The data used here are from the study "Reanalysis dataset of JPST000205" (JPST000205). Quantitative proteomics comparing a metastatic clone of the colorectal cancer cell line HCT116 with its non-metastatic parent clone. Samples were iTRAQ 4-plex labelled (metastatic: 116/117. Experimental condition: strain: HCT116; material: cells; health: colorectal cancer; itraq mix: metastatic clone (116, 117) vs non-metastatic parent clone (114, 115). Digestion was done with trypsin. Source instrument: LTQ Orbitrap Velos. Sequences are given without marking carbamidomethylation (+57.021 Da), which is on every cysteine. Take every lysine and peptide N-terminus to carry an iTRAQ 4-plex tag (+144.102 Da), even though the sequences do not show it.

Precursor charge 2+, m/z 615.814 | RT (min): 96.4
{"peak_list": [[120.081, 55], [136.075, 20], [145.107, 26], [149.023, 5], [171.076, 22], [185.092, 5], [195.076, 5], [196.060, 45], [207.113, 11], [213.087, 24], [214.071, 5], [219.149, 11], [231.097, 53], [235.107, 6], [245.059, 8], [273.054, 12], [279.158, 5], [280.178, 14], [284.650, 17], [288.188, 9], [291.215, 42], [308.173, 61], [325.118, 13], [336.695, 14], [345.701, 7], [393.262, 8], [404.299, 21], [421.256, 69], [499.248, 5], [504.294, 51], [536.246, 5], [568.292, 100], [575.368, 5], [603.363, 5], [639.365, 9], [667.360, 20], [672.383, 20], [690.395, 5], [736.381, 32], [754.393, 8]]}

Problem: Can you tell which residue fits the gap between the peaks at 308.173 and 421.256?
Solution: gap=113.083; residue=leucine or isoleucine (L/I); residue mass=113.084

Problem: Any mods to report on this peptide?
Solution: Yes, it is modified: oxidation on M3.

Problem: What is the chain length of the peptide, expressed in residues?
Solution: The peptide has 9 residues.

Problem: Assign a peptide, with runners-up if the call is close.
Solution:
* YIM(+15.99)VSFVDP: 99%

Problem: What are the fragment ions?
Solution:
ion	m/z
b3	568.29
b2	421.26
b1	308.17
immonium F	120.08
y2	231.10
b3-CH4SO	504.29
b5-H2O	736.38
y2-H2O	213.09
b4	667.36
immonium Y	136.08
a1	280.18
int SF-CO	207.11
a4	639.37
b5	754.39
a2	393.26
int SF	235.11
b5-CH4SO	690.40
b4-CH4SO	603.36

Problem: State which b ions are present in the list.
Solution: b1, b2, b3, b4 and b5.

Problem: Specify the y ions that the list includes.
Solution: y2.

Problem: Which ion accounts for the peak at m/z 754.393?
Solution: It is b5 at m/z 754.393: the first 5 residues (YIMVS), charge 1+.